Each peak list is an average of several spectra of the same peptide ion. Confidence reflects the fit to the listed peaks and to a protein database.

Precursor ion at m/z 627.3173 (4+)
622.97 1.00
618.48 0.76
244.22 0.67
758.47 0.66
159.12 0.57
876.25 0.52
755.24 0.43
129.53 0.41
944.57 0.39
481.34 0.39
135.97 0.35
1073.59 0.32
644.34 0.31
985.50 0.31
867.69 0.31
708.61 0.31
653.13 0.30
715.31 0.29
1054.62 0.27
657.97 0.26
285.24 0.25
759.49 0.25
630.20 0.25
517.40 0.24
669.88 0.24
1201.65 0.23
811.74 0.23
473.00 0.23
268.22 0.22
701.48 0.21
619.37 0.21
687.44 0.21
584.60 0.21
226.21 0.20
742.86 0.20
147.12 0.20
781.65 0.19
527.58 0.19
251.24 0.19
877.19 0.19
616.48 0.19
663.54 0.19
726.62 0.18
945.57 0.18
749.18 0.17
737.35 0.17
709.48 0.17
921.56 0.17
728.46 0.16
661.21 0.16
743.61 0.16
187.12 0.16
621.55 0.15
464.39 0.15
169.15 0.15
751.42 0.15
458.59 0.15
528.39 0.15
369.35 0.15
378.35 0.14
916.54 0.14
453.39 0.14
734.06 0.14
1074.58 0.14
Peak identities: 147.12: y1 | 244.22: y2 | 517.40: y5 | 618.48: y6 | 378.35: y7(2+) | 1054.62: y10 | 584.60: y11(2+) | 653.13: y12(2+) | 285.24: b2 | 481.34: b4 | 644.34: b5 | 701.48: b6 | 758.47: b7 | 944.57: b8 | 1073.59: b9 | 876.25: b15(2+) | 226.21: y2-H2O | 268.22: b2-NH3 | 867.69: b15-H2O(2+) | 453.39: a4 | 916.54: a8 | 755.24: b13(2+) or b20(3+) | 622.97: precursor-H2O(4+) | 135.97: Imm-Y | 159.12: Imm-W | 619.37: y6 iso1 | 759.49: b7 iso1 | 945.57: b8 iso1 | 1074.58: b9 iso1
Top hit: QRPVYGGWEQ(deam)HLGLEHTATTPK
Certainty: good
Chemical formula: C112H168N32O34
Share of listed intensity explained: 59%
Order not fixed by the main ion series: Q1-R2, P3-V4, G13-E15, A18-T20

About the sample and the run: Biological source: Zea mays. Method used for fragmentation: HCD. Fragment m/z values are accurate only to about 0.5.